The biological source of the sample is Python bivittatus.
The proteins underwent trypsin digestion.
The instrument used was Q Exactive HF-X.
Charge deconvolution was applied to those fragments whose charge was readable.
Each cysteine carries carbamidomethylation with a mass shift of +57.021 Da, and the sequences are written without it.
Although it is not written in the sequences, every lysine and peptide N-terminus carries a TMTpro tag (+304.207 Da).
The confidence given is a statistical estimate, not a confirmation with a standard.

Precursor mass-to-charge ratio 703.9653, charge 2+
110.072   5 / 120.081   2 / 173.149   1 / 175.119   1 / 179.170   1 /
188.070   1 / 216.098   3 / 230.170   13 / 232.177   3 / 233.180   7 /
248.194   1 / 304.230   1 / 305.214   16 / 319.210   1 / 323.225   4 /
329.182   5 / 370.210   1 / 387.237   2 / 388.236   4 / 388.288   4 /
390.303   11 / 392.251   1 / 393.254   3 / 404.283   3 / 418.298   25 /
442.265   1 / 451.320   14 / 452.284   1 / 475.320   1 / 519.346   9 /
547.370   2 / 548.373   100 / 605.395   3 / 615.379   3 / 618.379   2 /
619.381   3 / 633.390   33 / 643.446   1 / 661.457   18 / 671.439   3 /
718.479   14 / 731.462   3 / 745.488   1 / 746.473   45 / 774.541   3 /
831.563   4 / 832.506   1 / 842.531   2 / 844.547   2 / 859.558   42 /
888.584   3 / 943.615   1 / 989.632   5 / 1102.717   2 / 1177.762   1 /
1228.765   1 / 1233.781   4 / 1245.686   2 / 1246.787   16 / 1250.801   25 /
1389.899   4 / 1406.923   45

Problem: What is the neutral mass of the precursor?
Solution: With 1.00728 as the proton mass, (m/z − 1.00728) × 2 = 1405.916 Da.

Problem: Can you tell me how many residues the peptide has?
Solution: Residue count: 7.

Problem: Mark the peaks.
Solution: y1 (451.320) | y2 (548.373) | y3 (661.457) | y4 (774.541) | y5 (888.584) | y6 (989.632) | b1 (418.298) | b2 (519.346) | b3 (633.390) | b4 (746.473) | b5 (859.558) | y3-H2O (643.446) | b3-H2O (615.379) | b5-NH3 (842.531) | a1 (390.303) | a3 (605.395) | a4 (718.479) | a5 (831.563) | precursor (1406.923) | TN internal (216.098) | TNL internal (329.182) | TNLL internal (442.265) | whole tag (305.214)

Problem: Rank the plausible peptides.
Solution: {"LTNLLPK": "90%", "LTNILPK": "10%"}
These differ only by I and L, which have the same mass.